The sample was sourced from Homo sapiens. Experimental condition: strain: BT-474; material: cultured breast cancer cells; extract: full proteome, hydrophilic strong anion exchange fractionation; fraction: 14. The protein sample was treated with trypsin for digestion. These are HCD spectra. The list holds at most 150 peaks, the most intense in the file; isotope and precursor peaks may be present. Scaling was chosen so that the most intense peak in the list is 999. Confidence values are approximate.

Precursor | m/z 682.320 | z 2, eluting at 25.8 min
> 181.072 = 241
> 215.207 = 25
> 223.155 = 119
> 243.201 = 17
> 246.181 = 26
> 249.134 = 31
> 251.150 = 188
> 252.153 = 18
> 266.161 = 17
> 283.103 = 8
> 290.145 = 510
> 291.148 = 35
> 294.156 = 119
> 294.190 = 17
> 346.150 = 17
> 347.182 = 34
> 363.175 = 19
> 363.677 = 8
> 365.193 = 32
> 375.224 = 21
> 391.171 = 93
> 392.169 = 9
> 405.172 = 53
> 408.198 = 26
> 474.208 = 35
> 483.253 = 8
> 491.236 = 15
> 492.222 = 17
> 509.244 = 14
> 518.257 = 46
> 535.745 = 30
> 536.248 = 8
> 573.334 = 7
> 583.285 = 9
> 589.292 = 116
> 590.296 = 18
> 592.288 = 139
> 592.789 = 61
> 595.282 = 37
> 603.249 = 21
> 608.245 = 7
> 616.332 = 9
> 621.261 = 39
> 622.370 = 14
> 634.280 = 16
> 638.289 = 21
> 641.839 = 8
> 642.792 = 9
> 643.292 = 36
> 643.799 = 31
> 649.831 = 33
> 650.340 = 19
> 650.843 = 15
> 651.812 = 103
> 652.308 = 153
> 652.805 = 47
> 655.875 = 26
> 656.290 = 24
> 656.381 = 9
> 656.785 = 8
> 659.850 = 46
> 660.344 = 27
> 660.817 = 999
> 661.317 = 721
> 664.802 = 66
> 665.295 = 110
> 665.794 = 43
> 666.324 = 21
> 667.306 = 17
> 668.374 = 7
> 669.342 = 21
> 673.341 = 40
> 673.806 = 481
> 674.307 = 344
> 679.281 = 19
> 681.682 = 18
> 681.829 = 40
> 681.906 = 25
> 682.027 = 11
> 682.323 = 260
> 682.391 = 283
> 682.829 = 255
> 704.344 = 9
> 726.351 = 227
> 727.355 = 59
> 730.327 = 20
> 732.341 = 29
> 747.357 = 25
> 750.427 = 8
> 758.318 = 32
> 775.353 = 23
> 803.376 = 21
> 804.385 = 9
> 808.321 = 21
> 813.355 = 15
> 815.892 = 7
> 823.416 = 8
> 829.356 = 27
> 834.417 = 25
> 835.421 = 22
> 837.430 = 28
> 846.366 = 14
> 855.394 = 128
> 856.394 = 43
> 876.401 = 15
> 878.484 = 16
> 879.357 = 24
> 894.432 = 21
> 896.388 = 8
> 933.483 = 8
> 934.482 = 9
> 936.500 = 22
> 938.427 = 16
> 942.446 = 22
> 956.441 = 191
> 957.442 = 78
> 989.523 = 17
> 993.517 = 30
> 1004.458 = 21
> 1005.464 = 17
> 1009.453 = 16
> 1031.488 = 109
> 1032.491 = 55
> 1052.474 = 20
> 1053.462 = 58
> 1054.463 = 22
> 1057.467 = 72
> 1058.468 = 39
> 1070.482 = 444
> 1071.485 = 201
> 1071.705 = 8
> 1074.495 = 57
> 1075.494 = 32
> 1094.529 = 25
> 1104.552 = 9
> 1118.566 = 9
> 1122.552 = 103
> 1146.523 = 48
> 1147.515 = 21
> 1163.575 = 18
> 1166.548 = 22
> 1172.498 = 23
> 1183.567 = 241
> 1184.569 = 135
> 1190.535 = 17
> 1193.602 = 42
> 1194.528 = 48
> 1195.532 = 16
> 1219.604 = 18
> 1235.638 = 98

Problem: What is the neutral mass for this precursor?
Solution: First m/z − 1.00728, then × 2: 1362.625 Da.

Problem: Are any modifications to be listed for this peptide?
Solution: Modified: yes (carbamylation on the N-terminus).

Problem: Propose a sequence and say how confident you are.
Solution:
- [+43.0058]-HLNTEHALDDR - 99%

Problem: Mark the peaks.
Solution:
mz,ion
181.072,b(1)
266.161,a(2)
290.145,y(2)
291.148,y(2) 13C
294.156,b(2)
391.171,b(3)-NH3
405.172,y(3)
408.198,b(3)
491.236,b(4)-H2O
492.222,b(4)-NH3
509.244,b(4)
518.257,y(4)
535.745,y(9)++
536.248,y(9)++ 13C
583.285,y(10)-H2O++
589.292,y(5)
590.296,y(5) 13C
592.288,y(10)++
592.789,y(10)++ 13C
621.261,b(5)-NH3
638.289,b(5)
673.806,p-NH3++
674.307,p-NH3++ 13C
682.323,p++
682.829,p++ 13C
726.351,y(6)
727.355,y(6) 13C
747.357,a(6)
758.318,b(6)-NH3
775.353,b(6)
829.356,b(7)-NH3
855.394,y(7)
856.394,y(7) 13C
938.427,y(8)-H2O
942.446,b(8)-NH3
956.441,y(8)
957.442,y(8) 13C
1052.474,y(9)-H2O
1053.462,y(9)-NH3
1054.463,y(9)-NH3 13C
1057.467,b(9)-NH3
1058.468,b(9)-NH3 13C
1070.482,y(9)
1071.485,y(9) 13C
1074.495,b(9)
1075.494,b(9) 13C
1166.548,y(10)-NH3
1172.498,b(10)-NH3
1183.567,y(10)
1184.569,y(10) 13C

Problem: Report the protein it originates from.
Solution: Forkhead box protein P4 (FOXP4, Q8IVH2), residues 327 to 337.

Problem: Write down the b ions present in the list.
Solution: b1, b2, b3, b4, b5, b6 and b9.